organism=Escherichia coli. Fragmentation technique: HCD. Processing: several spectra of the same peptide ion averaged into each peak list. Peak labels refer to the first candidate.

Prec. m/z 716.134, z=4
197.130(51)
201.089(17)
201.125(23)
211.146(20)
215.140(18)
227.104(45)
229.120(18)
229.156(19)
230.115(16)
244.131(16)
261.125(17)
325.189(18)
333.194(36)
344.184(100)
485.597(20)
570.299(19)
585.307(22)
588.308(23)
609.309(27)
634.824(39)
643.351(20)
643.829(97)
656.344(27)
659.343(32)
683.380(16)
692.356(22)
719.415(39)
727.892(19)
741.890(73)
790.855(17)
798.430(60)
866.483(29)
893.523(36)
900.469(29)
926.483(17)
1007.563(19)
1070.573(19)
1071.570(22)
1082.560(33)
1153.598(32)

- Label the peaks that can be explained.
  333.19: y2 +WK | 719.42: y6 | 866.48: y7 +F | 1082.56: y9 +DT | 1153.60: y10 +A | 197.13: b2 +PV | 1071.57: b9 | 643.83: b11^2+ +SQ | 692.36: b12^2+ +P | 741.89: b13^2+ +V | 798.43: b14^2+ +L | 634.82: b11-H2O^2+ | 201.13: int. SL | 325.19: int. QPV

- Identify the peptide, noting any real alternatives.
  PVFPAHWHVSQPVLIADTFSSLVWK (confidence 99%)